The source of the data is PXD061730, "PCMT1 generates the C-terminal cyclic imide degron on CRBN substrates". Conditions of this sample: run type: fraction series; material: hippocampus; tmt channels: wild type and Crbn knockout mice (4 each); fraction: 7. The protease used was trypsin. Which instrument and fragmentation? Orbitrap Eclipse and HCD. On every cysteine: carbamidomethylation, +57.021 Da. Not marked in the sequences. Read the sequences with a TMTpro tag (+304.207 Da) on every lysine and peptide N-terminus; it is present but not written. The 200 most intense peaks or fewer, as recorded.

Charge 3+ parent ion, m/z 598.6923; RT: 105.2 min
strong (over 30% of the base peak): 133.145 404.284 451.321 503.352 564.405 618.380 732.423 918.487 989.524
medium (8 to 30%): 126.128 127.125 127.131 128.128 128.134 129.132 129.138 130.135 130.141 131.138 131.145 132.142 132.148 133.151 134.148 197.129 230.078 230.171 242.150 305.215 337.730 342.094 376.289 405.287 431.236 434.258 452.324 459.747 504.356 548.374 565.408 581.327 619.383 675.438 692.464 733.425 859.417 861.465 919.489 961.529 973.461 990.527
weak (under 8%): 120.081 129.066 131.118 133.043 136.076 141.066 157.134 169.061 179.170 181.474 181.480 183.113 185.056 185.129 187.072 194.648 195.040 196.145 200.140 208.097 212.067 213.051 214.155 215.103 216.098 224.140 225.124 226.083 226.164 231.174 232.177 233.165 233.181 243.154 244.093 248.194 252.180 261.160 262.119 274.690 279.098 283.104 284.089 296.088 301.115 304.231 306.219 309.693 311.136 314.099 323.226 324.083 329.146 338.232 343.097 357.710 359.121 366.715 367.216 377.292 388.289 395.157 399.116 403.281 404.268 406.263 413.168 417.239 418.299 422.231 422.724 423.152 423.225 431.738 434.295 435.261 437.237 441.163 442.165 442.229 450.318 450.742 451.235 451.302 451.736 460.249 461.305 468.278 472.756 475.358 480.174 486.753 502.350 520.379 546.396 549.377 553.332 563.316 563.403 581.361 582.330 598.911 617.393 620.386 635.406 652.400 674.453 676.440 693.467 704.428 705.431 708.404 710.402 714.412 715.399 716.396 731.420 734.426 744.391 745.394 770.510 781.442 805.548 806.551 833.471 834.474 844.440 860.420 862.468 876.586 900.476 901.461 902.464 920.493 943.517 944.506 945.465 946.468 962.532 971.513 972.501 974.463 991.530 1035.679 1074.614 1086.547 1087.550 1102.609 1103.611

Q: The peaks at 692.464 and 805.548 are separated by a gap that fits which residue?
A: The residue mass of leucine or isoleucine (L/I) is 113.084, which matches the gap of 113.084.

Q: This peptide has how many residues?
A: It has 11 residues.

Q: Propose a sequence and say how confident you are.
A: VVDNEGALQLK, 0.99

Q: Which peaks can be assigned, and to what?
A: [(126.128, "tag reporter"), (127.125, "tag reporter"), (127.131, "tag reporter"), (128.128, "tag reporter"), (128.134, "tag reporter"), (129.066, "internal GA"), (129.132, "tag reporter"), (129.138, "tag reporter"), (130.135, "tag reporter"), (130.141, "tag reporter"), (131.138, "tag reporter"), (131.145, "tag reporter"), (132.142, "tag reporter"), (132.148, "tag reporter"), (133.145, "tag reporter"), (133.151, "tag reporter"), (134.148, "tag reporter"), (157.134, "internal AL-28"), (169.061, "internal EG-18"), (185.129, "internal AL"), (187.072, "internal EG"), (214.155, "internal LQ-28"), (215.103, "internal VD"), (216.098, "internal NE-28"), (226.083, "internal NE-18"), (226.164, "y1^2"), (230.078, "internal DN"), (242.150, "internal LQ"), (243.154, "internal LQ M+1"), (244.093, "internal NE"), (283.104, "internal NEG-18"), (301.115, "internal NEG"), (305.215, "intact tag"), (306.219, "intact tag M+1"), (329.146, "internal VDN"), (359.121, "internal DNE"), (376.289, "a1"), (377.292, "a1 M+1"), (403.281, "y4^2"), (404.284, "b1"), (405.287, "b1 M+1"), (434.295, "y1-17"), (451.321, "y1"), (452.324, "y1 M+1"), (475.358, "a2"), (503.352, "b2"), (504.356, "b2 M+1"), (546.396, "y2-18"), (564.405, "y2"), (565.408, "y2 M+1"), (618.380, "b3"), (619.383, "b3 M+1"), (620.386, "b3 M+2"), (674.453, "y3-18"), (675.438, "y3-17"), (676.440, "y3-17 M+1"), (692.464, "y3"), (693.467, "y3 M+1"), (704.428, "a4"), (705.431, "a4 M+1"), (714.412, "b4-18"), (715.399, "b4-17"), (732.423, "b4"), (733.425, "b4 M+1"), (734.426, "b4 M+2"), (805.548, "y4"), (806.551, "y4 M+1"), (833.471, "a5"), (834.474, "a5 M+1"), (844.440, "b5-17"), (861.465, "b5"), (862.468, "b5 M+1"), (876.586, "y5"), (900.476, "b6-18"), (901.461, "b6-17"), (902.464, "b6-17 M+1"), (918.487, "b6"), (919.489, "b6 M+1"), (920.493, "b6 M+2"), (961.529, "a7"), (962.532, "a7 M+1"), (971.513, "b7-18"), (972.501, "b7-17"), (989.524, "b7"), (990.527, "b7 M+1"), (991.530, "b7 M+2"), (1074.614, "a8"), (1102.609, "b8"), (1103.611, "b8 M+1")]

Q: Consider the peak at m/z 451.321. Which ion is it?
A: Assignment for m/z 451.321: y1, i.e. the last residue (K), charge 1+.

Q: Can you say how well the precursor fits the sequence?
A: The m/z should be 598.6921 in theory, so the error is +0.4 ppm.

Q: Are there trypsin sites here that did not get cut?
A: Missed sites: 0.

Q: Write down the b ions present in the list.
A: b1, b2, b3, b4, b5, b6, b7 and b8.